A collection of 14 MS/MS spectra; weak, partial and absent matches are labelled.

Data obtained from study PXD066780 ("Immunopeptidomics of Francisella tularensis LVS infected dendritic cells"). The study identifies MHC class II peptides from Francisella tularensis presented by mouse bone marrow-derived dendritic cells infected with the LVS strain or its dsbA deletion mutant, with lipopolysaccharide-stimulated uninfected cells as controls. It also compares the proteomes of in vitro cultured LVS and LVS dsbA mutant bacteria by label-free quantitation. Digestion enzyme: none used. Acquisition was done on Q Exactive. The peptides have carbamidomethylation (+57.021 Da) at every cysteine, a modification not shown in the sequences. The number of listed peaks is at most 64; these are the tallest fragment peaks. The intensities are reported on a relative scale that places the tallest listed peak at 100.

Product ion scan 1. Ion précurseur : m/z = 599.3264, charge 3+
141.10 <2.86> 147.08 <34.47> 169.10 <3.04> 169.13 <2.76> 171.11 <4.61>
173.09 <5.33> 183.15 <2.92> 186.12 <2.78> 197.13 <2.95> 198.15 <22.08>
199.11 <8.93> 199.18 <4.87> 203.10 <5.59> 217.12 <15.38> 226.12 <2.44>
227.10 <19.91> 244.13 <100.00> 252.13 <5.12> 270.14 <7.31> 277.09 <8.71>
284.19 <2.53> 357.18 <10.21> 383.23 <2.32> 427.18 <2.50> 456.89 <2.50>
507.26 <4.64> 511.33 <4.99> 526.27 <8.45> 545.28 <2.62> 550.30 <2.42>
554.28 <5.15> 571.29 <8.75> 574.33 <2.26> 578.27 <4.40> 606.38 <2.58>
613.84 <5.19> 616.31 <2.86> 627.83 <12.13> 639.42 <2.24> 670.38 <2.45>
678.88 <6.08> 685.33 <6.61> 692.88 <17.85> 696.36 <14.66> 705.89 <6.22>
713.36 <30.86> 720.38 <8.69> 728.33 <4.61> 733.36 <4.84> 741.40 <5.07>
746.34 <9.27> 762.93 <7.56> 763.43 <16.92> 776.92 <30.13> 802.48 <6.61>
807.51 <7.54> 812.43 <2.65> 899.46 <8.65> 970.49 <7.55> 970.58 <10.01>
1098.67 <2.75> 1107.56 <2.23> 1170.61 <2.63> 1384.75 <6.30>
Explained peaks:
- y1 +Q, 147.08
- y2 +P, 244.13
- b6, 746.34
- b9++ +KKP, 550.30
- b12 +TAL, 1384.75
- b12++, 692.88
- b13++ +P, 741.40
- b14++ +A, 776.92
- y2-H2O, 226.12
- y2-NH3, 227.10
- b6-H2O, 728.33
- internal PTA-H2O, 252.13
- internal PTA, 270.14
- internal PTAL, 383.23
First choice: (pyro)-QDDLKYKKPTALPAPQ
Est. probability: 90%
Precursor mass error: +3.2 ppm; Explained intensity: 43%; Order not fixed by the main ion series: Q1-Y6, K7-P9, T10-L12

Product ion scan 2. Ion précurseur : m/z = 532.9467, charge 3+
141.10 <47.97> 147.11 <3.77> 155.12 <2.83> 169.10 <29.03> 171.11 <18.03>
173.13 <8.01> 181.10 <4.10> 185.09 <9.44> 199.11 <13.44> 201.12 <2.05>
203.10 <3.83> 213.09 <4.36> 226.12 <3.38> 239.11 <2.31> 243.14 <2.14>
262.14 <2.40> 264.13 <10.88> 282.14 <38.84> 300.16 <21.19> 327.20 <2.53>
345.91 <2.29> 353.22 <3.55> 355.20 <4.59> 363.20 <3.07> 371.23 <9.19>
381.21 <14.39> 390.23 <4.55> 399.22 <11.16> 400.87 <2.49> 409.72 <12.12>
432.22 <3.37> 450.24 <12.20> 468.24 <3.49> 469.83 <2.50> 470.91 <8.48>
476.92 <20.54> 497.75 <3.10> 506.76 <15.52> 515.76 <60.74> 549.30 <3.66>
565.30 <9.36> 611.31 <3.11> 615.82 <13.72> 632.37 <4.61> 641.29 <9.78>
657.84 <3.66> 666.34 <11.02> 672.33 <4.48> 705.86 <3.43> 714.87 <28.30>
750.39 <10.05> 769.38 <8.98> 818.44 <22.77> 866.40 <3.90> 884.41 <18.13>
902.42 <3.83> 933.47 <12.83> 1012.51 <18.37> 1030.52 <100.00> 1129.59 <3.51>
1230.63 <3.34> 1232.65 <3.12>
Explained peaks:
- y1 +K, 147.11
- y2 +D, 262.14
- y3 +K, 390.23
- y5 +NK, 632.37
- y6++ +E, 381.21
- y7 +G, 818.44
- y7++, 409.72
- y8 +D, 933.47
- y9 +P, 1030.52
- y9++, 515.76
- y10 +V, 1129.59
- y10++, 565.30
- y11 +T, 1230.63
- y11++, 615.82
- y12++ +T, 666.34
- y13++ +P, 714.87
- y13+++, 476.92
- y14++ +A, 750.39
- b2 +PA, 169.10
- b5 +PTT, 468.24
- y9-H2O, 1012.51
- y9-H2O++, 506.76
- y13-H2O++, 705.86
- b5-H2O, 450.24
- b6-H2O, 549.30
- a2, 141.10
- internal PT-CO, 171.11
- internal TV-CO, 173.13
- internal PT-H2O, 181.10
- internal PD-CO, 185.09
- internal PT, 199.11
- internal TV, 201.12
- internal TT, 203.10
- internal PD, 213.09
- internal NK, 243.14
- internal PTT-H2O, 282.14
- internal PTT, 300.16
- internal PTTV, 399.22
- internal PTTVPD, 611.31
- internal PDGENK, 641.29
First choice: PAPTTVPDGENKKDK
Est. probability: 99%
Precursor mass error: +1.7 ppm; Explained intensity: 85%; Order not fixed by the main ion series: N11-K12

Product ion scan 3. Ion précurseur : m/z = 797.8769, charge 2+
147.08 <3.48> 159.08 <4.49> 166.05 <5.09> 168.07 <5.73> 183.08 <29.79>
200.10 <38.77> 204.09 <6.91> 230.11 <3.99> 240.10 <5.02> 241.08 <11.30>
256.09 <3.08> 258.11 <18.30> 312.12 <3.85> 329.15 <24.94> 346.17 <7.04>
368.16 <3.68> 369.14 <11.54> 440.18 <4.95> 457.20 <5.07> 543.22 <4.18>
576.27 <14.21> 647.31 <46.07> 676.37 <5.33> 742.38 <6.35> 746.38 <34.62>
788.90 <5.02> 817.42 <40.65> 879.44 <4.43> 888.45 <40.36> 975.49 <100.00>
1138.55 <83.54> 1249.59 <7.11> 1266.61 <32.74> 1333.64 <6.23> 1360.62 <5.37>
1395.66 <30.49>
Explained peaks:
- y2 +AG, 147.08
- y6, 576.27
- y7 +A, 647.31
- y8 +V, 746.38
- y9 +A, 817.42
- y10 +A, 888.45
- y11 +S, 975.49
- y12 +Y, 1138.55
- y13 +Q, 1266.61
- y14 +E, 1395.66
- b2 +AQ, 200.10
- b3 +E, 329.15
- b4 +Q, 457.20
- y13-NH3, 1249.59
- b2-NH3, 183.08
- b3-NH3, 312.12
- b4-NH3, 440.18
- internal SA, 159.08
- internal SAA, 230.11
- internal QE-H2O, 240.10
- internal QE, 258.11
First choice: AQEQYSAAVARGESAG
Est. probability: 99%
Precursor mass error: +0.6 ppm; Explained intensity: 86%; Order not fixed by the main ion series: A1-Q2, R11-S14, A15-G16

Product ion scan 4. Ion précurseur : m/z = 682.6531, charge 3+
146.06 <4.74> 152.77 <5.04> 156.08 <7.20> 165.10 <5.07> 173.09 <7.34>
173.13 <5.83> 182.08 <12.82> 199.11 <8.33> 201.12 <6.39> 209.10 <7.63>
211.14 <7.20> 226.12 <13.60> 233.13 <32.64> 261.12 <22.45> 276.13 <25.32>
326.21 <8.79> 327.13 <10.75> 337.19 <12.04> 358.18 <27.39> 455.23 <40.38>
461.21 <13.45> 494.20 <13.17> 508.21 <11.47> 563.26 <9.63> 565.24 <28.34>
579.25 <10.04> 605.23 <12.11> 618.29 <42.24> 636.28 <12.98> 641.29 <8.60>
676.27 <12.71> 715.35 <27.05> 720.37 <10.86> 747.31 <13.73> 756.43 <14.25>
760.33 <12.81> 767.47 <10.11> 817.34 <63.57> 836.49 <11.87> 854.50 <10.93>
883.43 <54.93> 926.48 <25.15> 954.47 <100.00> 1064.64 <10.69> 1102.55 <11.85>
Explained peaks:
- y1 +Y, 182.08
- y4 +HAA, 461.21
- y7 +PSD, 760.33
- y8 +G, 817.34
- b2 +YP, 261.12
- b3 +P, 358.18
- b4 +P, 455.23
- b5 +Y, 618.29
- b6 +P, 715.35
- b8 +PA, 883.43
- b9 +A, 954.47
- a2, 233.13
- a9, 926.48
- internal HA, 209.10
- internal FQ, 276.13
- internal PPAA, 337.19
- internal PSDHA, 508.21
- internal PSDHAA, 579.25
First choice: YPPPYPPAAFQGPSDHAAY
Est. probability: 95%
Precursor mass error: +2.7 ppm; Explained intensity: 66%; Order not fixed by the main ion series: Y1-P2, P7-A8, F10-Q11, P13-D15, H16-A18

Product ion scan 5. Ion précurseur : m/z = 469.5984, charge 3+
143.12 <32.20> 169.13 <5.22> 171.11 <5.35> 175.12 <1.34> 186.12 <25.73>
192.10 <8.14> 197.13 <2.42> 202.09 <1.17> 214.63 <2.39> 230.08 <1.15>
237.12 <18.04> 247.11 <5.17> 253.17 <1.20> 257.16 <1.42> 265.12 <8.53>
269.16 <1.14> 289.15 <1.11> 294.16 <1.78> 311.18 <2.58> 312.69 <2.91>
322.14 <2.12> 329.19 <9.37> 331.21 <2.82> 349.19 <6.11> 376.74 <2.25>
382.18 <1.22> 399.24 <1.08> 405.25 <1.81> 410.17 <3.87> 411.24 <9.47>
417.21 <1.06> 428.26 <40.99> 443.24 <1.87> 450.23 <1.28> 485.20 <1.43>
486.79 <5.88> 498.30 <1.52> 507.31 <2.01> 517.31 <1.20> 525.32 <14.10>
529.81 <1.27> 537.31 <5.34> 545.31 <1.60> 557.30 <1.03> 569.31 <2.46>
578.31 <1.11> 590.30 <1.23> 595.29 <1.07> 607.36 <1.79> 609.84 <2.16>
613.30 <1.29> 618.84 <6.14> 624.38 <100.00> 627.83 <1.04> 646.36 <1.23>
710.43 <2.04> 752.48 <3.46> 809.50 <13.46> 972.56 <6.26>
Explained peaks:
- y3 +GRV, 331.21
- y4 +P, 428.26
- y4++, 214.63
- y6 +PV, 624.38
- y6++, 312.69
- y7 +K, 752.48
- y7++, 376.74
- y8 +G, 809.50
- y8++, 405.25
- y9 +Y, 972.56
- y9++, 486.79
- y10++ +T, 537.31
- y11++ +Y, 618.84
- b2 +GL, 171.11
- y2-NH3, 257.16
- y4-NH3, 411.24
- y6-NH3, 607.36
- y11-H2O++, 609.84
- b4-H2O, 417.21
- a2, 143.12
- internal PV-CO, 169.13
- internal GK, 186.12
- internal PV, 197.13
- internal YT-CO, 237.12
- internal YT-H2O, 247.11
- internal YT, 265.12
- internal PGR, 311.18
- internal TYG, 322.14
- internal YGK, 349.19
- internal TYGK, 450.23
- internal YTYG, 485.20
- internal PVPGR, 507.31
First choice: GLYTYGKPVPGRV
Est. probability: 99%
Precursor mass error: +1.1 ppm; Explained intensity: 83%; Order not fixed by the main ion series: G1-L2, P8-V9, G11-V13

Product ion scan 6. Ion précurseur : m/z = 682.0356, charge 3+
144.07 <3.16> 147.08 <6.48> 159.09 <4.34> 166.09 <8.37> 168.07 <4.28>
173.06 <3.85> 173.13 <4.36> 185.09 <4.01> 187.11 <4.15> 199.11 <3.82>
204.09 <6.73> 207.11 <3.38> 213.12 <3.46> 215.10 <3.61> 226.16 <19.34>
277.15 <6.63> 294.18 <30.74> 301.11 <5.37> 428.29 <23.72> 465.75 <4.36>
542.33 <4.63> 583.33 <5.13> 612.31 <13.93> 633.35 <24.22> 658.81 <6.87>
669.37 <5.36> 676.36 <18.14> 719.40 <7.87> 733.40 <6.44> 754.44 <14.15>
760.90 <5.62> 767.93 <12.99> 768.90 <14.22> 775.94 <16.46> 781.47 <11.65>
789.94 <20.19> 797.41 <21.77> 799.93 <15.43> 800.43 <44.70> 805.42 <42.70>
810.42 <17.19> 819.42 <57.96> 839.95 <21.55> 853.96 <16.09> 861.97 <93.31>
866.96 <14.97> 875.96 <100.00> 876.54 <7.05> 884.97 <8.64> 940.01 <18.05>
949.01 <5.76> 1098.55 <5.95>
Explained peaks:
- y1 +F, 166.09
- y2 +K, 294.18
- b2 +GD, 173.06
- b3 +Q, 301.11
- b11, 1098.55
- b13++ +PR, 676.36
- b15++ +AN, 768.90
- b16++ +T, 819.42
- b17++ +L, 875.96
- b18++ +K, 940.01
- y2-NH3, 277.15
- b16-H2O++, 810.42
- b17-H2O++, 866.96
First choice: GDQAGTRELVAPRANTLKF
Est. probability: 90%
Precursor mass error: -0.6 ppm; Explained intensity: 36%; Order not fixed by the main ion series: G1-D2, A4-A11, P12-R13, A14-N15

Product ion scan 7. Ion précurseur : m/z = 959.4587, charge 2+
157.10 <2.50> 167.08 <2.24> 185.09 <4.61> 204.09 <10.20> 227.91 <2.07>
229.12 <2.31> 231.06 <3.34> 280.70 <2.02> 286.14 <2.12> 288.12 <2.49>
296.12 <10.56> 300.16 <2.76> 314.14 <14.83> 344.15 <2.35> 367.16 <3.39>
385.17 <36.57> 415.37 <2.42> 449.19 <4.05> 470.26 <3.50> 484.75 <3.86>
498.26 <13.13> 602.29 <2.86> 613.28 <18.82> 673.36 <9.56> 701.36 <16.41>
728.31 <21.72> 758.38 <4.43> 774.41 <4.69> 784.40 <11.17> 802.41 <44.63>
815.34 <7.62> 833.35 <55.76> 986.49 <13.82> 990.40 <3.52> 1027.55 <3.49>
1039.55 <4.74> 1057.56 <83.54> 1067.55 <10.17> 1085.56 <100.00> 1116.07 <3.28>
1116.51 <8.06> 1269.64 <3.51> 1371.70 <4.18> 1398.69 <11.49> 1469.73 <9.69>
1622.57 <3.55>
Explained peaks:
- y4, 449.19
- y8, 833.35
- y11 +PSV, 1116.51
- b5, 602.29
- b6 +V, 701.36
- b7 +T, 802.41
- b9 +PS, 986.49
- b10 +V, 1085.56
- b12 +PS, 1269.64
- b13 +E, 1398.69
- b14 +A, 1469.73
- y8-H2O, 815.34
- b7-H2O, 784.40
- b9-H2O++, 484.75
- b10-H2O, 1067.55
- a6, 673.36
- a7, 774.41
- a10, 1057.56
- internal PS-CO, 157.10
- internal PS-H2O, 167.08
- internal PS, 185.09
- internal LD, 229.12
- internal DD, 231.06
- internal TPS, 286.14
- internal SEA, 288.12
- internal PSE-H2O, 296.12
- internal ALD, 300.16
- internal PSE, 314.14
- internal LDD, 344.15
- internal PSEA, 385.17
- internal PSEAL, 498.26
- internal PSEALD, 613.28
First choice: ETRSQVTPSVPSEALDDS
Est. probability: 90%
Precursor mass error: +3.4 ppm; Explained intensity: 88%; Order not fixed by the main ion series: E1-Q5, P8-S9, P11-S12, L15-S18

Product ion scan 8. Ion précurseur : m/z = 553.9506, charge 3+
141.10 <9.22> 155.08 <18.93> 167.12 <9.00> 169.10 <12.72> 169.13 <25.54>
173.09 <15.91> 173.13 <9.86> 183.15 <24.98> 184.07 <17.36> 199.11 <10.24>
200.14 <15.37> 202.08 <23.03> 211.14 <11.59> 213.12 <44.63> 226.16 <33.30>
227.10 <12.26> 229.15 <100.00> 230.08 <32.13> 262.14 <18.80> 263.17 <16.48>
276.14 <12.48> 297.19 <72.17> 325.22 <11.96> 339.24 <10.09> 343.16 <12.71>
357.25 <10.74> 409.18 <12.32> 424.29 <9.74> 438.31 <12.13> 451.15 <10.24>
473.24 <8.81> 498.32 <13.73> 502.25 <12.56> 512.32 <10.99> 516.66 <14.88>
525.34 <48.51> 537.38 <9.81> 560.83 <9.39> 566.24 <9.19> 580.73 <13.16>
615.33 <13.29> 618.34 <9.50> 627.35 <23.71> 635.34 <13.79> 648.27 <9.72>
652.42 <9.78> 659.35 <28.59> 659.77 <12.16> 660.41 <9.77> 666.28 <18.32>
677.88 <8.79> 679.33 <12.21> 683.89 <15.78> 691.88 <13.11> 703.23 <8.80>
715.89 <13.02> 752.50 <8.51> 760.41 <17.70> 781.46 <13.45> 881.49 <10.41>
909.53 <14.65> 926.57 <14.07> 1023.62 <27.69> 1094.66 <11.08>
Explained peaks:
- y2 +KD, 262.14
- y3 +M(ox), 409.18
- y5 +EQ, 666.28
- y11++, 659.35
- y12++ +I, 715.89
- b2 +ND, 230.08
- b3 +I, 343.16
- b8, 881.49
- y4-CH4SO, 473.24
- y5-H2O, 648.27
- y11-CH4SO++, 627.35
- y12-CH4SO++, 683.89
- a2, 202.08
First choice: NDIIRAPTIEQM(ox)KD
Est. probability: 90%
Precursor mass error: +0.1 ppm; Explained intensity: 20%; Order not fixed by the main ion series: N1-D2, I4-T8, E10-Q11, K13-D14

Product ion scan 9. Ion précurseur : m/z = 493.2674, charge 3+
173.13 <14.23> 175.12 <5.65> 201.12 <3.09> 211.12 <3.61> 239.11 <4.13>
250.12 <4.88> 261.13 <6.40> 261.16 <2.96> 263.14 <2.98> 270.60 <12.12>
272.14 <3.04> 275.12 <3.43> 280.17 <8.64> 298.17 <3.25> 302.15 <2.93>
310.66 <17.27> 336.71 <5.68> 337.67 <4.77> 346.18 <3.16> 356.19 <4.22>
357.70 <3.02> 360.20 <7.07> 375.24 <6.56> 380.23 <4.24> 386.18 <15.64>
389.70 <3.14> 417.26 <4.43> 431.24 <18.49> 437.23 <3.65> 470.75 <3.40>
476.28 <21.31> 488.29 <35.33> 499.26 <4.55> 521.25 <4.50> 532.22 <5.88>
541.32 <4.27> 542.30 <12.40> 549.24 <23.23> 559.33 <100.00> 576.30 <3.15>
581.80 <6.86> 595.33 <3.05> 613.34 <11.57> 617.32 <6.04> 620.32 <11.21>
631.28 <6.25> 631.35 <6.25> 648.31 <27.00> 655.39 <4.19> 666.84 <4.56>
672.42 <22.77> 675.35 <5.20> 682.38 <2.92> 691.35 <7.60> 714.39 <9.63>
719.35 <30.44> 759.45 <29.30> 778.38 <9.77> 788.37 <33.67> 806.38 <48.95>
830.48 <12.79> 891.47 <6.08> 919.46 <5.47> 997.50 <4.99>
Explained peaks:
- y2 +NK, 261.16
- y3 +R, 417.26
- y4 +A, 488.29
- y5 +A, 559.33
- y5++, 280.17
- y6 +L, 672.42
- y6++, 336.71
- y7 +S, 759.45
- y7++, 380.23
- y8 +A, 830.48
- y12++, 682.38
- b3 +NDR, 386.18
- b4 +Y, 549.24
- b4++, 275.12
- b5 +V, 648.31
- b6 +A, 719.35
- b7 +S, 806.38
- b8 +L, 919.46
- y5-NH3, 542.30
- y6-NH3, 655.39
- b4-NH3, 532.22
- b5-NH3, 631.28
- b7-H2O, 788.37
- a4, 521.25
- a5, 620.32
- a6, 691.35
- a7, 778.38
- a8, 891.47
- internal SL-CO, 173.13
- internal SL, 201.12
- internal YV, 263.14
- internal DR, 272.14
First choice: NDRYVASLAARNK
Est. probability: 99%
Precursor mass error: +0.4 ppm; Explained intensity: 71%; Order not fixed by the main ion series: D2-R3, N12-K13

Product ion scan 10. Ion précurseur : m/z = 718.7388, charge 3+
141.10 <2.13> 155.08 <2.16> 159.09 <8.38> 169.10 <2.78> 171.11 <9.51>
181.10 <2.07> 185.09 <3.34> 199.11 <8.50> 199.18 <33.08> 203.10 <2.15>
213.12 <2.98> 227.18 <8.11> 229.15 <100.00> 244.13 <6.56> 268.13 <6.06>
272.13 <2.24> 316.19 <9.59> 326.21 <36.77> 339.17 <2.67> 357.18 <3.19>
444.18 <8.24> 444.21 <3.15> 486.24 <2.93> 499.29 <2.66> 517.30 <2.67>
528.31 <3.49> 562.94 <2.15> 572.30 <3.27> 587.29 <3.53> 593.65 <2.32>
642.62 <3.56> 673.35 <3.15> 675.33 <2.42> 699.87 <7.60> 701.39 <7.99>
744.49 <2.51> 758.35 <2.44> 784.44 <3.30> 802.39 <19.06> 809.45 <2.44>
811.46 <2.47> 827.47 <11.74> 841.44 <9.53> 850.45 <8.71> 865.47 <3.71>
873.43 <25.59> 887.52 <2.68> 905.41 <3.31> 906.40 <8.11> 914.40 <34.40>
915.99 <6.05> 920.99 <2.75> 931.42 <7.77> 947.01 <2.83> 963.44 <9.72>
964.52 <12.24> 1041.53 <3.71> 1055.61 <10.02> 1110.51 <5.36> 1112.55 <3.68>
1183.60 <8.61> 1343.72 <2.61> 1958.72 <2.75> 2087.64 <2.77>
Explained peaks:
- y2 +PL, 229.15
- y3 +S, 316.19
- y9, 887.52
- y11 +PA, 1055.61
- y11++, 528.31
- y18++, 865.47
- y19++ +T, 915.99
- y20++ +P, 964.52
- b2 +II, 227.18
- a2, 199.18
- internal PTSA, 357.18
- internal PTSAS, 444.21
- internal PTSASK, 572.30
First choice: IIPTSASKTEAPAAAKSLTSPL
Est. probability: 90%
Precursor mass error: +0.1 ppm; Explained intensity: 37%; Order not fixed by the main ion series: S5-A11, P12-A13, A14-T19, P21-L22

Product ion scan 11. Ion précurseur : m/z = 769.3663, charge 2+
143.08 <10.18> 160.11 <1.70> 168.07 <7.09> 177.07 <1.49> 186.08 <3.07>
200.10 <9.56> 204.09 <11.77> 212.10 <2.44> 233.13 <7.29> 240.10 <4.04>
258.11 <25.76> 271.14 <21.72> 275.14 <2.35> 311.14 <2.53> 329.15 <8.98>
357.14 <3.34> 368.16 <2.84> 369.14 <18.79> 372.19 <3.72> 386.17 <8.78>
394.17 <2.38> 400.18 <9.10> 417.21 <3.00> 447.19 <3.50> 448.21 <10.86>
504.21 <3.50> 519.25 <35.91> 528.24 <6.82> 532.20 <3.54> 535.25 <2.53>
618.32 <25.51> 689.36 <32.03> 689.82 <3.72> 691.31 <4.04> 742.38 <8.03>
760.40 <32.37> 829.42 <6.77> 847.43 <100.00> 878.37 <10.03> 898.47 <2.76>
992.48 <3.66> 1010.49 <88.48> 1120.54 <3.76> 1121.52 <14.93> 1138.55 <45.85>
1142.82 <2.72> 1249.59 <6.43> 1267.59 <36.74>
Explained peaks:
- y4, 448.21
- y5 +A, 519.25
- y6 +V, 618.32
- y7 +A, 689.36
- y8 +A, 760.40
- y9 +S, 847.43
- y10 +Y, 1010.49
- y11 +Q, 1138.55
- y12 +E, 1267.59
- b2 +AA, 143.08
- b3 +Q, 271.14
- b4 +E, 400.18
- b5 +Q, 528.24
- b6 +Y, 691.31
- y8-H2O, 742.38
- y8-NH3++, 372.19
- y9-H2O, 829.42
- y10-H2O, 992.48
- y11-H2O, 1120.54
- y11-NH3, 1121.52
- y12-H2O, 1249.59
- internal AQ, 200.10
- internal QE-H2O, 240.10
- internal QE, 258.11
- internal AQE-H2O, 311.14
- internal AQE, 329.15
- internal QEQ-H2O, 368.16
- internal QEQ, 386.17
First choice: AAQEQYSAAVARGES
Est. probability: 99%
Precursor mass error: +0.8 ppm; Explained intensity: 85%; Order not fixed by the main ion series: R12-S15

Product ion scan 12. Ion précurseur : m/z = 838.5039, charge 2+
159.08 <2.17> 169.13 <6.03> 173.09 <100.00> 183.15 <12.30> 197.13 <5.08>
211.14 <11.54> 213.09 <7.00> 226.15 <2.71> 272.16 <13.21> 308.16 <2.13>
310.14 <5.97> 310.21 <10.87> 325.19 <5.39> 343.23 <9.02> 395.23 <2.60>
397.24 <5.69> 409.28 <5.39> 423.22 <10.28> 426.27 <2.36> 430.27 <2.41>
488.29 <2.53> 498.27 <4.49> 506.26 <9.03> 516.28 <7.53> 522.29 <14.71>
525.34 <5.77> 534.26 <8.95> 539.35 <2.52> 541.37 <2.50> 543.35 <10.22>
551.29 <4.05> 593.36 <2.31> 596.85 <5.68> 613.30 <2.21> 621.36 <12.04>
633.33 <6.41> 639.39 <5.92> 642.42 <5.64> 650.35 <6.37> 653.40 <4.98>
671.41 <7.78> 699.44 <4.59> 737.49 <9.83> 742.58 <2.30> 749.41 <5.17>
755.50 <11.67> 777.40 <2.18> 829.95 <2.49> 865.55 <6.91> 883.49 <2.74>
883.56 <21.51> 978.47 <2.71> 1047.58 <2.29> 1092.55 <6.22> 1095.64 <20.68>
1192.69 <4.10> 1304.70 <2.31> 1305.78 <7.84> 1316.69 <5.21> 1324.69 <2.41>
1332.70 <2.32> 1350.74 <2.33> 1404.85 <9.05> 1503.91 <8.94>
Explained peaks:
- y2 +PG, 173.09
- y3 +V, 272.16
- b5, 541.37
- b6 +T, 642.42
- b7 +I, 755.50
- b8 +Q, 883.56
- b10 +PD, 1095.64
- b11 +P, 1192.69
- b11++, 596.85
- b12 +I, 1305.78
- b12++, 653.40
- b13 +V, 1404.85
- b14 +V, 1503.91
- b7-H2O, 737.49
- b8-H2O, 865.55
- internal VP-CO, 169.13
- internal PI-CO, 183.15
- internal VP, 197.13
- internal PI, 211.14
- internal PD, 213.09
- internal PDP, 310.14
- internal PIV, 310.21
- internal PIVV, 409.28
- internal PDPI, 423.22
- internal KSLT, 430.27
- internal PDPIV, 522.29
- internal PDPIVV, 621.36
First choice: VIKSLTIQPDPIVVPG
Est. probability: 99%
Precursor mass error: +0.7 ppm; Explained intensity: 67%; Order not fixed by the main ion series: V1-L5, P9-D10, P15-G16

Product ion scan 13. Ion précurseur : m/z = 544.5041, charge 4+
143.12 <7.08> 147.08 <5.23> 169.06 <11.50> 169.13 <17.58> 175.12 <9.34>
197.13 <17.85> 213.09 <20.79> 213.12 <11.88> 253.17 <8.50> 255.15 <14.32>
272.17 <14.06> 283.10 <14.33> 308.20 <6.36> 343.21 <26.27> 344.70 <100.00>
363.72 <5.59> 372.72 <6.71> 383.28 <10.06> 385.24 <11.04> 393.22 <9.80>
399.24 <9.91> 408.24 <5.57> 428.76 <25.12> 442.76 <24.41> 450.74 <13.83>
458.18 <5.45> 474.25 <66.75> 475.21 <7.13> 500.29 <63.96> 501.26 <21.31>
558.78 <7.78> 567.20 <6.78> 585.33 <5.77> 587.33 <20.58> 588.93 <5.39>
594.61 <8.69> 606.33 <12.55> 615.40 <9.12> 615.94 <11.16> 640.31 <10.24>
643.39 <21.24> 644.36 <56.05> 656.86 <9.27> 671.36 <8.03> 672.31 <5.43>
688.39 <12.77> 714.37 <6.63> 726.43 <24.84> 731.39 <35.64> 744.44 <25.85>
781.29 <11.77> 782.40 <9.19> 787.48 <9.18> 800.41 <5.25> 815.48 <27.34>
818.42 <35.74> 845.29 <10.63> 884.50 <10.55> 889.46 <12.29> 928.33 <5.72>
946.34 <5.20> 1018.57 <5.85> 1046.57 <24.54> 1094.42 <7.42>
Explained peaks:
- y8++, 500.29
- y10++ +PD, 606.33
- y11++ +T, 656.86
- y12++ +D, 714.37
- y2-H2O, 197.13
- b2-H2O, 169.06
- b3-H2O, 283.10
- b5-H2O, 567.20
- b7-H2O, 845.29
- b8-H2O, 946.34
First choice: EGNM(ox)HYDTPDIRRFDPVP
Est. probability: 60%

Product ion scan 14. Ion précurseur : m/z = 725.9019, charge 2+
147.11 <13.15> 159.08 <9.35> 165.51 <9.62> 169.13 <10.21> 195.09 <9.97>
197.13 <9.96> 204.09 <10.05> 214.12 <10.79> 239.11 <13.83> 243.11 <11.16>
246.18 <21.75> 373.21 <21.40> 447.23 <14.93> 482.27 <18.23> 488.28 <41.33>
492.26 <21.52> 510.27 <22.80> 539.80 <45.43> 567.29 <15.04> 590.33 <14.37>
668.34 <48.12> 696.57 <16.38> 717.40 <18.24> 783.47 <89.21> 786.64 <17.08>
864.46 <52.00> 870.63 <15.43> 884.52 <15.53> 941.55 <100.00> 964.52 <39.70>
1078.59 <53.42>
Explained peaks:
- y1 +K, 147.11
- y2 +V, 246.18
- y4 +NQ, 488.28
- y7 +PVV, 783.47
- y8 +T, 884.52
- y9 +G, 941.55
- y10 +H, 1078.59
- y10++, 539.80
- y11++ +T, 590.33
- b2 +GT, 159.08
- b4 +IT, 373.21
- b5 +H, 510.27
- b6 +G, 567.29
- b7 +T, 668.34
- b9 +PV, 864.46
- b10++ +V, 482.27
- b5-H2O, 492.26
- internal PV-CO, 169.13
- internal HG, 195.09
- internal PV, 197.13
- internal VN, 214.12
- internal TH, 239.11
- internal NQ, 243.11
First choice: GTITHGTPVVNQVK
Est. probability: 99%
Precursor mass error: -3.3 ppm; Explained intensity: 83%; Order not fixed by the main ion series: G1-T2, P8-V9, N11-Q12